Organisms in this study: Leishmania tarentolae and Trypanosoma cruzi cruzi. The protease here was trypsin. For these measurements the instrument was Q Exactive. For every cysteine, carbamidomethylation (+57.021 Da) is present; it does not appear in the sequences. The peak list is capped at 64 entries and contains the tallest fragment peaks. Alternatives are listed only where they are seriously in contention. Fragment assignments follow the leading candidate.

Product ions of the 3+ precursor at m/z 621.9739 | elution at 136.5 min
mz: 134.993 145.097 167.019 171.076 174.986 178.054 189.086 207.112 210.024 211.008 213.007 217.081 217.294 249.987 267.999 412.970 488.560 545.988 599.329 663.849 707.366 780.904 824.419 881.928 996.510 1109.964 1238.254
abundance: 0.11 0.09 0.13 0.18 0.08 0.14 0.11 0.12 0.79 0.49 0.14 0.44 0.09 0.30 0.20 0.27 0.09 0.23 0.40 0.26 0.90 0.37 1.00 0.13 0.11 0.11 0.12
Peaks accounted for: y10^2 = 599.329; y11^2 = 663.849; y12^2 = 707.366; y13^2 = 780.904; y14^2 = 824.419; y15^2 = 881.928; b2 = 217.081; y8-NH3 = 996.510; a2 = 189.086
Interpretation: TDSFSEALAVFYAMRR (90%)
Chemical formula: C83H126N22O25S
Calculated monoisotopic mass: 1862.8985 Da
Precursor error: +0.7 ppm
Precursor neutral mass: 1862.900 Da